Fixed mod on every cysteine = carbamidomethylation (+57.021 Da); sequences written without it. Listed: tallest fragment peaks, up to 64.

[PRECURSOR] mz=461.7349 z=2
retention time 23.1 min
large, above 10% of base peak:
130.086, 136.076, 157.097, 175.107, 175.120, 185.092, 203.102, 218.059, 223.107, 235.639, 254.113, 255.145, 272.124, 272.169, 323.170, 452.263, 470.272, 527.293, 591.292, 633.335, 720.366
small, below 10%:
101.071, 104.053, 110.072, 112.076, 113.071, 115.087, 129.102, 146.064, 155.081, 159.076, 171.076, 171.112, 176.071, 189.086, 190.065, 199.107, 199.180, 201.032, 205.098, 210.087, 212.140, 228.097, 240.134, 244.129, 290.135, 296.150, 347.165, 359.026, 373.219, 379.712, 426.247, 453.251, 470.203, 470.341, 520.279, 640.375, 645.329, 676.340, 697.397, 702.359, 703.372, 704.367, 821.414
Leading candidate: TTSYPTPR
Confidence: 99%
Mods: none
Calculated monoisotopic mass: 921.4556 Da
Matched intensity: 57%
From protein: Claudin-1 (CLDN1, O95832)
Species: Homo sapiens
What each peak is:
* 175.120 = y1+
* 272.169 = y2+
* 373.219 = y3+
* 470.272 = y4+
* 235.639 = y4++
* 633.335 = y5+
* 720.366 = y6+
* 821.414 = y7+
* 203.102 = b2+
* 290.135 = b3+
* 255.145 = y2-NH3+
* 452.263 = y4-H2O+
* 702.359 = y6-H2O+
* 185.092 = b2-H2O+
* 272.124 = b3-H2O+
* 175.107 = a2+
* 171.076 = int. TS-H2O
* 171.112 = int. PT-CO
* 189.086 = int. TS
* 199.107 = int. PT
* 136.076 = Imm-Y

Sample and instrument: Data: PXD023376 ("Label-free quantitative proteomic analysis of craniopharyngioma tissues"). Sample species: Homo sapiens. Frozen tumor tissue digested with trypsin; label-free nanoLC-MS/MS on Ultimate 3000 RSLC with EASY-Spray C18 50 cm column coupled to Q Exactive Plus, data-dependent top-15 HCD acquisition. The digest was prepared with trypsin. Mass spectrometer Q Exactive Plus, fragmentation HCD.